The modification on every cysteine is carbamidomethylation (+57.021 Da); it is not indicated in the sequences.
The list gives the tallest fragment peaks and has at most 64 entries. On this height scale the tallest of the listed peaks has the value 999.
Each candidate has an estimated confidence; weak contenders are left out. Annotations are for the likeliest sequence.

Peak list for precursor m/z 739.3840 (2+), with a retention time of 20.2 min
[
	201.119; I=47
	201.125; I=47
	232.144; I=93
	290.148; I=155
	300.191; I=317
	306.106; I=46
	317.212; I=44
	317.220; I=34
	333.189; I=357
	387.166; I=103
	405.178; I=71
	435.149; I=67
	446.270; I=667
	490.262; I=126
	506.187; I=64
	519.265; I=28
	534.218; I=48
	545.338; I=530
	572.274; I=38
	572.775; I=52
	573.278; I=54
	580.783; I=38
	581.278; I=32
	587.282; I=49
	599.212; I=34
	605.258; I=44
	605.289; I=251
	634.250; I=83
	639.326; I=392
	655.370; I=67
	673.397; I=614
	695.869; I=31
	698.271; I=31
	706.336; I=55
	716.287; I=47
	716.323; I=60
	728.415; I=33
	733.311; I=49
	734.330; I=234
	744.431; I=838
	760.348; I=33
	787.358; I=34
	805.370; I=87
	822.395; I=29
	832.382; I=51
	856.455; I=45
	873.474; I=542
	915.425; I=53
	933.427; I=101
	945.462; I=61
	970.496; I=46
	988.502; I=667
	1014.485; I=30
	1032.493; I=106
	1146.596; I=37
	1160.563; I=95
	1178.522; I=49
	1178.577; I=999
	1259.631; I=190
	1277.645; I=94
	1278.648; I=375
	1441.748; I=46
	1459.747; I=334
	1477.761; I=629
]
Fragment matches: 232.144 = y2, 333.189 = y3, 446.270 = y4, 545.338 = y5, 673.397 = y6, 744.431 = y7, 873.474 = y8, 988.502 = y9, 1178.577 = y10, 1277.645 = y11, 639.326 = y11(2+), 695.869 = y12(2+), 201.125 = b2, 300.191 = b3, 490.262 = b4, 605.289 = b5, 734.330 = b6, 805.370 = b7, 933.427 = b8, 1032.493 = b9, 856.455 = y8-NH3, 970.496 = y9-H2O, 1160.563 = y10-H2O, 580.783 = y10-H2O(2+), 581.278 = y10-NH3(2+), 1259.631 = y11-H2O, 587.282 = b5-H2O, 716.323 = b6-H2O, 787.358 = b7-H2O, 915.425 = b8-H2O, 1014.485 = b9-H2O, 706.336 = a6, 1477.761 = precursor, 290.148 = internal VW[Trp->Kynurenin], 306.106 = internal W[Trp->Kynurenin]D, 405.178 = internal VW[Trp->Kynurenin]D, 435.149 = internal W[Trp->Kynurenin]DE, 506.187 = internal W[Trp->Kynurenin]DEA, 534.218 = internal VW[Trp->Kynurenin]DE
Hits:
1) SLVW[Trp->Kynurenin]DEAQVLTGR [0.90]
Elemental formula: C64H104N18O22
Calculated mass: 1476.7573 Da
Precursor error: -2.6 ppm
Cleavages seen: 11 of 12
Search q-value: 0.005
From protein: Catalase (Amuc_2070, B2UPA8)
Position in protein: 299-311
Organism: Akkermansia muciniphila

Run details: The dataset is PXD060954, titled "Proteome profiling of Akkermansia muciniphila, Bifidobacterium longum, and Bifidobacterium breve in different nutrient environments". The biological material was derived from Akkermansia muciniphila ATCC BAA-835. Conditions of this sample: strain: ATCC BAA-835; treatment: monoculture; medium: BHI base medium; material: cell pellet; time: 24 h. Digestion enzyme: trypsin. For these measurements the instrument was timsTOF Pro.